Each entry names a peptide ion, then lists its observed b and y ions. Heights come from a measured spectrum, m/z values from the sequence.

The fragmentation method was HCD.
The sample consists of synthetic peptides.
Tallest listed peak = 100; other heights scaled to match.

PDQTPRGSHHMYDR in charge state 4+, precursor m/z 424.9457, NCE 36
175.119|62 "y1"
213.087|12 "b2"
241.108|2 "y5(3+)"
290.146|7 "y2"
341.146|5 "b3"
361.158|37 "y5(2+)"
429.687|1 "y6(2+)"
453.209|53 "y3"
501.714|2 "y8(2+)"
533.908|2 "y13(3+)"
584.250|100 "y4"
628.291|12 "y10(2+)"
678.815|6 "y11(2+)"
721.309|17 "y5"
839.401|6 "b8"
945.400|2 "y7"
976.460|2 "b9"
1002.421|2 "y8"

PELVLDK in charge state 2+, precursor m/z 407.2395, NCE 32
147.113|73 "y1"
227.103|100 "b2"
262.140|82 "y2"
340.187|65 "b3"
474.292|49 "y4"
552.339|4 "b5"
587.376|75 "y5"
667.366|6 "b6"
716.419|79 "y6"

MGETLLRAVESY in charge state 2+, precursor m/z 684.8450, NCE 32
182.081|100 "y1"
189.069|35 "b2"
269.113|85 "y2"
318.112|30 "b3"
398.156|8 "y3"
401.218|7 "b7(2+)"
419.159|12 "b4"
436.737|8 "b8(2+)"
532.244|6 "b5"
724.362|45 "y6"
801.429|22 "b7"
837.446|74 "y7"
872.466|31 "b8"
950.531|52 "y8"
971.534|59 "b9"
1051.578|65 "y9"
1100.577|94 "b10"
1180.621|20 "y10"
1187.609|25 "b11"
1237.642|60 "y11"

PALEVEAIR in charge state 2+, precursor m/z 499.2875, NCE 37
169.097|89 "b2"
175.119|30 "y1"
282.181|16 "b3"
288.203|4 "y2"
359.240|26 "y3"
488.283|21 "y4"
510.292|1 "b5"
587.351|57 "y5"
639.335|1 "b6"
716.394|64 "y6"
829.478|100 "y7"
900.515|94 "y8"

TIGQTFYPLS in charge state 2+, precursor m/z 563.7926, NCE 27
215.139|62 "b2"
272.160|9 "b3"
316.187|100 "y3"
400.219|4 "b4"
479.250|18 "y4"
501.267|4 "b5"
626.318|4 "y5"
648.335|7 "b6"
727.366|5 "y6"
811.398|14 "b7"
912.446|28 "y8"

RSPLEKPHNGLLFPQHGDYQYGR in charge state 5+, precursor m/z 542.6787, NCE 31
175.119|12 "y1"
232.140|9 "y2"
244.140|10 "b2"
353.861|22 "b9(3+)"
372.868|63 "b10(3+)"
395.204|29 "y3"
407.520|5 "y10(3+)"
410.563|7 "b11(3+)"
448.258|3 "b12(3+)"
454.277|8 "b4"
456.542|3 "y11(3+)"
473.267|30 "b8(2+)"
498.220|35 "y8(2+)"
523.262|8 "y4"
530.288|5 "b9(2+)"
558.799|24 "b10(2+)"
562.249|3 "y9(2+)"
583.320|9 "b5"
610.776|100 "y10(2+)"
615.341|59 "b11(2+)"
671.883|63 "b12(2+)"
675.354|15 "b18(3+)"
684.310|43 "y11(2+)"
686.326|12 "y5"
711.415|5 "b6"
729.708|7 "b19(3+)"
740.852|18 "y12(2+)"
745.417|17 "b13(2+)"
772.394|5 "b20(3+)"
797.394|4 "y13(2+)"
801.353|5 "y6"
858.374|18 "y7"
995.433|17 "y8"
1220.544|4 "y10"

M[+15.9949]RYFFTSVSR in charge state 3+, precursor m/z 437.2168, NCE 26
175.119|6 "y1"
224.629|3 "y4(2+)"
234.107|1 "b3(2+)"
262.151|27 "y2"
275.153|8 "y5(2+)"
304.144|3 "b2"
307.641|4 "b4(2+)"
348.687|2 "y6(2+)"
361.219|35 "y3"
381.176|3 "b5(2+)"
431.699|11 "b6(2+)"
448.251|100 "y4"
467.207|15 "b3"
549.299|84 "y5"
581.804|1 "y9(2+)"
614.276|88 "b4"
696.367|12 "y6"
761.344|42 "b5"
862.392|5 "b6"
949.424|1 "b7"